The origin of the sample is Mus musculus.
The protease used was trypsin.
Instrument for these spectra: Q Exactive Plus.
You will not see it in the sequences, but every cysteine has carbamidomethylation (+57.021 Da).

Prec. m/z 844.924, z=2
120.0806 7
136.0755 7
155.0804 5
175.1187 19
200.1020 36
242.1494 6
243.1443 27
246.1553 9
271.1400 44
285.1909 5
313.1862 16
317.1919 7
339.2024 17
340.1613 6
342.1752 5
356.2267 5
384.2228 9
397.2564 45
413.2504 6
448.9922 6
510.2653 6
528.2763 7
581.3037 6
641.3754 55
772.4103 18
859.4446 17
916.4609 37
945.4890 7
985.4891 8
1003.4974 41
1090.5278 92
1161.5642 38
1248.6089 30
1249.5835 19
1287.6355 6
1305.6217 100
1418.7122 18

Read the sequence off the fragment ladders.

Precursor m/z = 844.924, charge = 2+, neutral mass = 1687.833 Da.

Take water plus a proton (19.018) as the start and read the y series from the C-terminus:
y1 175.1187: +156.1009 = R
y2 246.1553: +71.0366 = A
y3 317.1919: +71.0366 = A
y? 641.3754: +324.1835 = residues not identified by this step
y? 772.4103: +131.0349 = M
y? 859.4446: +87.0343 = S
y? 916.4609: +57.0163 = G
y? 1003.4974: +87.0365 = S
y? 1090.5278: +87.0304 = S
y? 1161.5642: +71.0364 = A
y? 1248.6089: +87.0447 = S
y? 1305.6217: +57.0128 = G
y? 1418.7122: +113.0905 = L/I
Last y -> MH+ (whole peptide): 270.13 = possibly N + R (order not shown)

b series | from N-terminus | start H+ (1.007):
b? 200.1020: +199.0947 = possibly A + Q (order not shown)
b? 271.1400: +71.0380 = A
b? 384.2228: +113.0828 = L/I
b? 528.2763: +144.0535 = possibly G + S (order not shown)

The steps fix [199.0947 Da]ALGSASSGSM[324.1835 Da]AAR, where a mass stands for residues that they leave open. Any L could be I.

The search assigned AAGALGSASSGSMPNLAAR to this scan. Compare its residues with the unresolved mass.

199.0947 Da is AAG, whose residues add up to 199.096.
324.1835 Da is PNL, whose residues add up to 324.180.
Calculated mass 1687.831 Da; observed 1687.833 Da.

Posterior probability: 0.99
Peak identities: {"1305.6217": "y14", "1090.5278": "y11", "641.3754": "y6", "271.1400": "b4", "1003.4974": "y10", "1161.5642": "y12", "916.4609": "y9", "200.1020": "b3", "1248.6089": "y13", "243.1443": "a4", "175.1187": "y1", "1418.7122": "y15", "772.4103": "y7", "859.4446": "y8", "313.1862": "int. AGAL", "246.1553": "y2", "384.2228": "b5", "985.4891": "y10-H2O", "528.2763": "b7", "317.1919": "y3", "581.3037": "b8-H2O", "510.2653": "b7-H2O", "242.1494": "int. GAL", "413.2504": "y4-NH3", "356.2267": "a5"}